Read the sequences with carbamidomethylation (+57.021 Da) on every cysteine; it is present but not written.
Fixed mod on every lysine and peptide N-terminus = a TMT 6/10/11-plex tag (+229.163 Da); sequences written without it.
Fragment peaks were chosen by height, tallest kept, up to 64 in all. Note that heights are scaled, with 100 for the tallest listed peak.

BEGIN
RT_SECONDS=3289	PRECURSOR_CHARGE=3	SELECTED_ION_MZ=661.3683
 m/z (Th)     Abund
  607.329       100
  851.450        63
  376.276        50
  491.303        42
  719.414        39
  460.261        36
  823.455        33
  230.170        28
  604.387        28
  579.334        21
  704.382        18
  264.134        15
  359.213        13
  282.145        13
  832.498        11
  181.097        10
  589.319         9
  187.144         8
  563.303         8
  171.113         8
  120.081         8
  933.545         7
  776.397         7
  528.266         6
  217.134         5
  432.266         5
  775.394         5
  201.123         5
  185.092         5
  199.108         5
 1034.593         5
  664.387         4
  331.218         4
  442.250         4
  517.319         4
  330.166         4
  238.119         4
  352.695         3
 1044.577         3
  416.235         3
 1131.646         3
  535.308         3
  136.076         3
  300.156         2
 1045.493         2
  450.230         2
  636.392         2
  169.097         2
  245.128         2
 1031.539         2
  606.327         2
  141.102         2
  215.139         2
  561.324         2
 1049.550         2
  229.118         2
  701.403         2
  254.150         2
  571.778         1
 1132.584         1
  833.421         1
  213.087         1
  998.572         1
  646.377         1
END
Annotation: y1 +K = 376.276 | y2 +D = 491.303 | y3 +I = 604.387 | y4 +D = 719.414 | y5 +L = 832.498 | y6 +T = 933.545 | y7 +T = 1034.593 | y8 +P = 1131.646 | b1 +E = 359.213 | b2 +T = 460.261 | b3 +F = 607.329 | b4 +P = 704.382 | b5 +F = 851.450 | b7 +PT = 1049.550 | y4-H2O = 701.403 | b2-H2O = 442.250 | b3-H2O = 589.319 | b7-H2O = 1031.539 | b8-H2O = 1132.584 | a1 = 331.218 | a2 = 432.266 | a3 = 579.334 | a5 = 823.455 | int PT-CO = 171.113 | int PT-H2O = 181.097 | int TL-CO = 187.144 | int PT = 199.108 | int LD-CO = 201.123 | int TL = 215.139 | int FP-CO = 217.134 | int LD = 229.118 | int FP = 245.128 | int PTT-H2O = 282.145 | int PTT = 300.156 | int TLD = 330.166 | int PTTLD = 528.266 | imm. F = 120.081 | cleaved tag = 230.170
Putative peptide: ETFPFPTTLDIDK, probability 99%
Modified residues: only the fixed ones
Precursor error: +0.8 ppm
Explained intensity: 87%
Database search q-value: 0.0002
Protein's organism: Rattus norvegicus
Observed mass: 1981.083 Da
Residues whose order the peaks leave open: none

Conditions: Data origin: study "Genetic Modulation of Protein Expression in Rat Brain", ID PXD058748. The sample is from Rattus norvegicus. Experimental condition: material: whole brain. Cleavage enzyme: trypsin. Measured on Orbitrap Fusion (HCD).